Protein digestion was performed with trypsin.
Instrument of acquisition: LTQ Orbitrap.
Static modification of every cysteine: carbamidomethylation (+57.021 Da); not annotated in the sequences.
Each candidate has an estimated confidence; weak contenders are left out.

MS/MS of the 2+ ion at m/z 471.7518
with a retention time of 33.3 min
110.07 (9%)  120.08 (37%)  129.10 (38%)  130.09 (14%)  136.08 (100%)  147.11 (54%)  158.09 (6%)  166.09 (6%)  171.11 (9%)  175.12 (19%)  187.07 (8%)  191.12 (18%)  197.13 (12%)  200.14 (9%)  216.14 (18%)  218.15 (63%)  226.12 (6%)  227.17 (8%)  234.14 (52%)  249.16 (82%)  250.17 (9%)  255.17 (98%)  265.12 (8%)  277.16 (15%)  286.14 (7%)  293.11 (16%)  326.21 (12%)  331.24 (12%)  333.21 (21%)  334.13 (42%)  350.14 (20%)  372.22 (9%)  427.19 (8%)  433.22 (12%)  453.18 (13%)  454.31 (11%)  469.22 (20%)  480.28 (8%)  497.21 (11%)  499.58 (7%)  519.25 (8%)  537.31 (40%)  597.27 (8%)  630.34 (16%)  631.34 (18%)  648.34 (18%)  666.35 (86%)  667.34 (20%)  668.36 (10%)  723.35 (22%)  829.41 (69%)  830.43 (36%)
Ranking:
1. IYEGFVSK - very high
Mods: none | Theoretical neutral mass: 941.4858 Da | Precursor error: +3.4 ppm | Backbone bonds with an ion: 7 of 7 | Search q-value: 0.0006 | Order not fixed by the main ion series: none
Peak annotations: y1+ +K = 147.11; y2+ +S = 234.14; y3+ +V = 333.21; y4+ +F = 480.28; y5+ +G = 537.31; y6+ +E = 666.35; y7+ +Y = 829.41; b2+ +IY = 277.16; y1-H2O+ = 129.10; y1-NH3+ = 130.09; y2-H2O+ = 216.14; y6-H2O+ = 648.34; a2+ = 249.16; internal-EG = 187.07; internal-YE-CO = 265.12; internal-YE = 293.11; internal-YEG = 350.14; internal-YEGF = 497.21; F immonium = 120.08; Y immonium = 136.08